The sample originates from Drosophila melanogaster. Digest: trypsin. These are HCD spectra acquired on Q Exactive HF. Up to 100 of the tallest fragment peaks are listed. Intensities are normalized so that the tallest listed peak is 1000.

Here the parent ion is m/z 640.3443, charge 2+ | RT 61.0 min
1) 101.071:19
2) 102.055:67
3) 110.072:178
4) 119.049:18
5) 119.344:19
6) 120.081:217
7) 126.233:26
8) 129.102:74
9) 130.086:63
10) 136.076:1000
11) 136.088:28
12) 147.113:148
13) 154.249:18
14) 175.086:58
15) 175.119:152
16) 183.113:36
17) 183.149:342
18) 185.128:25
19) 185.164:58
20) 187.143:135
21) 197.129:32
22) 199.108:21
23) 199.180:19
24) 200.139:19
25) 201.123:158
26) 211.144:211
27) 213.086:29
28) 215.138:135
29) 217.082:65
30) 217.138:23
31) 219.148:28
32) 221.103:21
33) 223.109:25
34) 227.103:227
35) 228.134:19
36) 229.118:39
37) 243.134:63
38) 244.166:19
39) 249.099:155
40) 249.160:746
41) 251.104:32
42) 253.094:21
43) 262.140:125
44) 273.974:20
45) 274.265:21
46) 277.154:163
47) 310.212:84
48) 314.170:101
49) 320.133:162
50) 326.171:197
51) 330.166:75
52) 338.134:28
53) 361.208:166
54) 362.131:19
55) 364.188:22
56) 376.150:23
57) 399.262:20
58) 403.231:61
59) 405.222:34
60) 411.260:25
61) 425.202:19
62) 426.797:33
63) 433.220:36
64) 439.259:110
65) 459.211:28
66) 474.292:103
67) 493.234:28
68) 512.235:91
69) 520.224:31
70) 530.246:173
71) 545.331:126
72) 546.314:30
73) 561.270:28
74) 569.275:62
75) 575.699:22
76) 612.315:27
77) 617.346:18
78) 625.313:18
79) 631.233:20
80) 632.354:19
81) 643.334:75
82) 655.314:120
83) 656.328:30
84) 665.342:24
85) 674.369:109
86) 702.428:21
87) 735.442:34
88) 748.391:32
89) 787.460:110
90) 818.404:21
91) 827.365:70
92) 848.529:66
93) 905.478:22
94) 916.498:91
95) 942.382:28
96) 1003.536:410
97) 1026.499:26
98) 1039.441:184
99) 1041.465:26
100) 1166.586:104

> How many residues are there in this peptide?
Residue count: 11.

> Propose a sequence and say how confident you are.
  IYSELEAIVDK	99%

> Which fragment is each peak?
102.055 -> E immonium, 129.102 -> y1-H2O, 130.086 -> y1-NH3, 136.076 -> Y immonium, 147.113 -> y1, 185.128 -> int(AI), 215.138 -> int(EL-CO), 217.082 -> int(SE), 223.109 -> int(YS-CO), 243.134 -> int(EL), 249.160 -> a2, 251.104 -> int(YS), 262.140 -> y2, 277.154 -> b2, 314.170 -> int(LEA), 330.166 -> int(SEL), 361.208 -> y3, 364.188 -> b3, 459.211 -> int(SELE), 474.292 -> y4, 493.234 -> b4, 545.331 -> y5, 674.369 -> y6, 787.460 -> y7, 916.498 -> y8, 1003.536 -> y9, 1166.586 -> y10

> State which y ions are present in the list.
y1, y2, y3, y4, y5, y6, y7, y8, y9 and y10.

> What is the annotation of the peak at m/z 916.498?
The m/z 916.498 peak is y8, meaning the last 8 residues (ELEAIVDK), charge 1+.

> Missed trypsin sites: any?
Zero.

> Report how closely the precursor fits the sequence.
The m/z calculates to 640.3426, so the error is +2.6 ppm.